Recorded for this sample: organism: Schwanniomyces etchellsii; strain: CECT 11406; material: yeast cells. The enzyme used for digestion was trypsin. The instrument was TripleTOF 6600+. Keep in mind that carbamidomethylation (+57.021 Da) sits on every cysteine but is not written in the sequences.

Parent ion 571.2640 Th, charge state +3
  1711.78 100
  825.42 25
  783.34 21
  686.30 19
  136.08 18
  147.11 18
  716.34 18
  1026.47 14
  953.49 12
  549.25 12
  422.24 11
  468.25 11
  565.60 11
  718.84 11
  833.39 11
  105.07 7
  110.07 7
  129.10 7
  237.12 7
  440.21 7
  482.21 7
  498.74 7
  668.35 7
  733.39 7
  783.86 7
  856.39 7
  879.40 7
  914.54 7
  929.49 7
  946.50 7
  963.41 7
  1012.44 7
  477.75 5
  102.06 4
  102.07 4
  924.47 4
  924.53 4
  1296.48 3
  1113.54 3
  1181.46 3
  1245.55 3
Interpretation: LRAMEDYFHGDTEK
Assignment confidence: 90%
Formula: C74H110N20O25S
Error: +1.8 ppm
Intensity explained: 61%
Backbone bonds with an ion: 5 of 13
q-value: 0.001
Measured neutral mass: 1710.770 Da
Order not fixed by the main ion series: L1-D6, G10-E13
Peaks accounted for: E immonium 102.06 | H immonium 110.07 | y1-H2O 129.10 | Y immonium 136.08 | y1 147.11 | b7^2 440.21 | y5 549.25 | prec-NH3^3 565.60 | y6 686.30 | b6 716.34 | b13^2 783.34 | y7 833.39 | prec^2 856.39 | b7 879.40 | b8 1026.47 | prec 1711.78